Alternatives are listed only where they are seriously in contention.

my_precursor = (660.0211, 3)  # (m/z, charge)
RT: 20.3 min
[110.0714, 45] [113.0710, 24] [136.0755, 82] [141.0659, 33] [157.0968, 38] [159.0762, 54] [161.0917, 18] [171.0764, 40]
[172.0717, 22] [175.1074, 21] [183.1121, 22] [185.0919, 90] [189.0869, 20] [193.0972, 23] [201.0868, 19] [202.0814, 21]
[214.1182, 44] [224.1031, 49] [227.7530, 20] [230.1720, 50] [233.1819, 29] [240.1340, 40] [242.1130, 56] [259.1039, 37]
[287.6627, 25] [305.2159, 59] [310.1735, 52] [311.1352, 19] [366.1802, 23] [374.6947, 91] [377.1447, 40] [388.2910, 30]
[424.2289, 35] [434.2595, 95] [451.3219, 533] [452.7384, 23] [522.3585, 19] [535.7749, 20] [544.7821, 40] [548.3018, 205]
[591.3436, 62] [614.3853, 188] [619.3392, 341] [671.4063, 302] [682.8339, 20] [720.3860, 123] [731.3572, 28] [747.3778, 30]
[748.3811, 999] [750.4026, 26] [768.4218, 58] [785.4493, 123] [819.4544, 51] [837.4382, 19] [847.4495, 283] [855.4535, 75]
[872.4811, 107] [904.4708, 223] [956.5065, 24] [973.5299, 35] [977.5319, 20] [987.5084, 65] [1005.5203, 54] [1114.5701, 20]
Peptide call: (tmtpro)-ENAEVGTTSNGYK(tmtpro) (very high)
Mass error: +5.8 ppm
Bonds covered: 12 of 12
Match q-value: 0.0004
Residues whose order the peaks leave open: none
Annotation:
[110.0714, 45] [n/a] [113.0710, 24] [n/a] [136.0755, 82] [imm. Y] [141.0659, 33] [int GT-H2O] [157.0968, 38] [int VG] [159.0762, 54] [int GT] [161.0917, 18] [int TS-CO] [171.0764, 40] [int TS-H2O]
[172.0717, 22] [int NG] [175.1074, 21] [n/a] [183.1121, 22] [n/a] [185.0919, 90] [n/a] [189.0869, 20] [int TS] [193.0972, 23] [n/a] [201.0868, 19] [int AE] [202.0814, 21] [int SN]
[214.1182, 44] [n/a] [224.1031, 49] [n/a] [227.7530, 20] [n/a] [230.1720, 50] [n/a] [233.1819, 29] [n/a] [240.1340, 40] [n/a] [242.1130, 56] [n/a] [259.1039, 37] [int SNG]
[287.6627, 25] [n/a] [305.2159, 59] [intact tag] [310.1735, 52] [n/a] [311.1352, 19] [n/a] [366.1802, 23] [n/a] [374.6947, 91] [n/a] [377.1447, 40] [n/a] [388.2910, 30] [n/a]
[424.2289, 35] [n/a] [434.2595, 95] [b(1)] [451.3219, 533] [y(1)] [452.7384, 23] [n/a] [522.3585, 19] [n/a] [535.7749, 20] [n/a] [544.7821, 40] [n/a] [548.3018, 205] [b(2)]
[591.3436, 62] [a(3)] [614.3853, 188] [y(2)] [619.3392, 341] [b(3)] [671.4063, 302] [y(3)] [682.8339, 20] [n/a] [720.3860, 123] [a(4)] [731.3572, 28] [b(4)-NH3] [747.3778, 30] [n/a]
[748.3811, 999] [b(4)] [750.4026, 26] [n/a] [768.4218, 58] [y(4)-NH3] [785.4493, 123] [y(4)] [819.4544, 51] [a(5)] [837.4382, 19] [n/a] [847.4495, 283] [b(5)] [855.4535, 75] [y(5)-NH3]
[872.4811, 107] [y(5)] [904.4708, 223] [b(6)] [956.5065, 24] [y(6)-NH3] [973.5299, 35] [y(6)] [977.5319, 20] [n/a] [987.5084, 65] [b(7)-H2O] [1005.5203, 54] [b(7)] [1114.5701, 20] [y(8)-NH3]

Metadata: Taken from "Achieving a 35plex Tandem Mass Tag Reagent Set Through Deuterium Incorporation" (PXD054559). Taxon: Homo sapiens. Recorded for this sample: material: cells. Proteins were cut into peptides with trypsin. The experiment used HCD for fragmentation.